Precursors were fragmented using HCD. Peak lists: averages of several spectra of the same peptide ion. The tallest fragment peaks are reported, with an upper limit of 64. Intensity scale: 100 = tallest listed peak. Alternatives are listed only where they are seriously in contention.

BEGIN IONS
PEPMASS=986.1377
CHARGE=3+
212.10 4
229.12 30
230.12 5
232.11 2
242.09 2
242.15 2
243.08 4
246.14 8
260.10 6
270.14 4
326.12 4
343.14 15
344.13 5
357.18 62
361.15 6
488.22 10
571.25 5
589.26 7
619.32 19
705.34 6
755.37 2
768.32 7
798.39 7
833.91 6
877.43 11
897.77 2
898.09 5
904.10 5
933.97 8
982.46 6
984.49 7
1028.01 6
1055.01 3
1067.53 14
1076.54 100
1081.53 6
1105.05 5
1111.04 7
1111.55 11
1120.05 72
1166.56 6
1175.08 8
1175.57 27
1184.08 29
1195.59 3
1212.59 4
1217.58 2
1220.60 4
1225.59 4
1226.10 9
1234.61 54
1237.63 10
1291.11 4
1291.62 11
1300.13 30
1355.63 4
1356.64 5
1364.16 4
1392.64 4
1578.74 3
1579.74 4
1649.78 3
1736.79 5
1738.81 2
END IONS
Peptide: DIQMTQ[+0.9840]SPSTLSASVGDRVTITC[+57.0215]SASSR
Chance of being right: 0.95
Next best: DIQ[+0.9840]MTQSPSTLSASVGDRVTITC[+57.0215]SASSR - 0.05
Same sequence; the site is what is uncertain.
Chemical formula: C118H202N36O48S2
Calculated mass: 2955.3914 Da
Order not shown by the fragments: D1-I2, S14-V15, G16-D17, T20-I21, T22-R28
Assignments (best match): {"y21++": 1076.54, "y22++": 1120.05, "b3+": 357.18, "b2+": 229.12, "y23-H2O++": 1175.57, "y11++": 619.32, "int(QMT-H2O)": 343.14, "y21-H2O++": 1067.53, "y17++": 877.43, "y22-NH3++": 1111.55, "y25-H2O++": 1291.62, "y11+": 1237.63, "b4+": 488.22, "y24-H2O++": 1226.10, "y18++": 933.97, "y22-H2O++": 1111.04, "b5+": 589.26, "y7+": 768.32, "y15++": 798.39, "y19++": 984.49, "int(QMT)": 361.15, "y13++": 705.34, "y9+": 982.46, "y20++": 1028.01, "int(QM)": 260.10, "y10+": 1081.53, "y16++": 833.91, "b5-H2O+": 571.25, "y15-NH3+ isotope": 1579.74, "y11-NH3+": 1220.60, "y26-H2O++": 1355.63, "y13-NH3+": 1392.64, "y16-NH3+": 1649.78, "y15-NH3+": 1578.74, "int(QM-CO)": 232.11, "int(IQ)": 242.15}